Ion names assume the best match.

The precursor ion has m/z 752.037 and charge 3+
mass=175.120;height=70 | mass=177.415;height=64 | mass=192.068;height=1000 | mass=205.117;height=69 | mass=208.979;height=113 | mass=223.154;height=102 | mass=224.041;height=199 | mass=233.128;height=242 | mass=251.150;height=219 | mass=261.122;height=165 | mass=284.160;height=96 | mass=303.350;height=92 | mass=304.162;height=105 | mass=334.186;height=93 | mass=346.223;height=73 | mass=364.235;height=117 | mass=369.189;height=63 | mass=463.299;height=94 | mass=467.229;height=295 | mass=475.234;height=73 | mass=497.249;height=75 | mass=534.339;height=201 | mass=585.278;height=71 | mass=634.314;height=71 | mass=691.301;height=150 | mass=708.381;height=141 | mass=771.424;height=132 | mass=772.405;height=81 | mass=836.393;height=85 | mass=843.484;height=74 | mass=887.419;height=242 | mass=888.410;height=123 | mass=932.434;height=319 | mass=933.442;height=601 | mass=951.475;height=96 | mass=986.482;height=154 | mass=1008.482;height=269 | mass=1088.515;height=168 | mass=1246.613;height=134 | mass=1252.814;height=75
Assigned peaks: y2 = 205.117; y6 = 691.301; y8 = 887.419; y9 = 986.482; y11 = 1246.613; b2 = 251.150; b3 = 364.235; b4 = 463.299; b5 = 534.339; b6 = 708.381; b9 = 1008.482; b3-H2O = 346.223; b10-NH3 = 1088.515; a2 = 223.154; internal PVH(+15.99)F = 497.249
Candidate sequences:
1) HIIVAC(+71.04)EGNPYVPVH(+15.99)FDASV, 70%
Observed mass: 2253.089 Da

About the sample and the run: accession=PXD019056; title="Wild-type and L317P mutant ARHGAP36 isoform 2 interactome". The sample was prepared from Mus musculus. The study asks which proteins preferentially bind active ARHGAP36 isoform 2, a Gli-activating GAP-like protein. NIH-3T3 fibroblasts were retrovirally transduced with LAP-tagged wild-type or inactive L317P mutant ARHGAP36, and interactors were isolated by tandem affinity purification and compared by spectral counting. Experimental condition: strain: NIH-3T3; material: fibroblast cells; treatment: retroviral transduction of ARHGAP36-LAP; time: 24 hours after transduction; medium: DMEM with 10% calf serum; extract: LAP tandem affinity purification (anti-GFP and S-protein beads), on-bead digest. enzyme=trypsin.